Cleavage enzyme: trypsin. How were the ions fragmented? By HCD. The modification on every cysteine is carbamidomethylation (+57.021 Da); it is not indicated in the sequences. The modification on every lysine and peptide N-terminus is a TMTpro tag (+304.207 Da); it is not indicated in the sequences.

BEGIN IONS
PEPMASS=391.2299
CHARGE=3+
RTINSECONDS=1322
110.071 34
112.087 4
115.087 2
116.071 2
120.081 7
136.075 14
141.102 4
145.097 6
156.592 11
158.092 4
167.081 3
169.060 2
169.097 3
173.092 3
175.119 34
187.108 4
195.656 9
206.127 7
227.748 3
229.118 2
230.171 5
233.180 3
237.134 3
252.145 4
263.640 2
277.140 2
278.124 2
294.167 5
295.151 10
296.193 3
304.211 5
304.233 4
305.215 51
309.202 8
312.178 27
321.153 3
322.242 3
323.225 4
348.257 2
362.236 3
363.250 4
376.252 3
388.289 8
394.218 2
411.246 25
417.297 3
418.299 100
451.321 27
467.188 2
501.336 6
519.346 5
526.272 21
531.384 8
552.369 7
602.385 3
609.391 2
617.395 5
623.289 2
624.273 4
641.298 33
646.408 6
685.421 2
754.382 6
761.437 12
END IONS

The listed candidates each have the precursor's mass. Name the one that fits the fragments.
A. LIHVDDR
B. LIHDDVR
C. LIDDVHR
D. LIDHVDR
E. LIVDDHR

It's C: LIDDVHR. In terms of matched b and y ions, the counts are 6 for A, 6 for B, 14 for C, 9 for D and 8 for E.

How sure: firm, 99%
Assignments: y1 +R at 175.12; y2 +H at 312.18; y2^2 at 156.59; y3 +V at 411.25; y3^2 at 206.13; y4 +D at 526.27; y4^2 at 263.64; y5 +D at 641.30; y5^2 at 321.15; y6 +I at 754.38; b1 +L at 418.30; b2 +I at 531.38; b3 +D at 646.41; b4 +D at 761.44; y1-NH3 at 158.09; y2-H2O at 294.17; y2-NH3 at 295.15; y3-NH3 at 394.22; y5-H2O at 623.29; y5-NH3 at 624.27; int(ID) at 229.12; int(VH) at 237.13; int(DDVH) at 467.19; immonium H at 110.07; immonium R-NH3 at 112.09; cleaved tag at 305.22